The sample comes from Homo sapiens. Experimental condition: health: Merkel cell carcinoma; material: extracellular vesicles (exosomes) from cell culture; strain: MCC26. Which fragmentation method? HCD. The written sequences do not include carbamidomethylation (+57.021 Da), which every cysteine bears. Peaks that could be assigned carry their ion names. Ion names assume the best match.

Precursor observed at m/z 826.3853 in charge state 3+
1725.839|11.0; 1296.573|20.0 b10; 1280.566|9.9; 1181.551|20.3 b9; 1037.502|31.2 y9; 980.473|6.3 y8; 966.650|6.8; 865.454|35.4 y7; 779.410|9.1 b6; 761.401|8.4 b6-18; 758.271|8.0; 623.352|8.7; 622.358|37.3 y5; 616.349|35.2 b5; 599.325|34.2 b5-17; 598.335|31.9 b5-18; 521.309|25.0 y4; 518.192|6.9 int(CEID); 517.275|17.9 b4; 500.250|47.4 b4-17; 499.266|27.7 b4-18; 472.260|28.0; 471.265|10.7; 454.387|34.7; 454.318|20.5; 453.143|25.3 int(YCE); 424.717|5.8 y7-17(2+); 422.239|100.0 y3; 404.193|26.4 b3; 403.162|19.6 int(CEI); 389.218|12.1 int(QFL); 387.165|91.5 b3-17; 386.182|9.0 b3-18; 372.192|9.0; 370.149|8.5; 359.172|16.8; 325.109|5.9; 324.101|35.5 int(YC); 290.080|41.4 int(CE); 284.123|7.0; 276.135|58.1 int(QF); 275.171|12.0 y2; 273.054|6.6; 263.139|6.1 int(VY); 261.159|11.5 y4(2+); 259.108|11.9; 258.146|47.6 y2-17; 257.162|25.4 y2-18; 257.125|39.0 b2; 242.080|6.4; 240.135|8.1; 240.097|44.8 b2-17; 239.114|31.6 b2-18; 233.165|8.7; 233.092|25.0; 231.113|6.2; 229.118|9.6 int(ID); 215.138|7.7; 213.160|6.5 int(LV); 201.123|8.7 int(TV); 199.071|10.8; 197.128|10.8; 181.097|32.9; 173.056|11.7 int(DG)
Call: QQFLVYCEIDGSGN[Deamidated]GWTVFQK, probability 99%
Modifications: deamidation on N14
Formula: C112H161N27O35S
Monoisotopic mass: 2476.1369 Da
Intensity explained: 77%
Bonds covered: 14 of 20
Protein: Fibrinogen gamma chain (FGG, P02679)
Location: 202-222
Observed mass: 2476.134 Da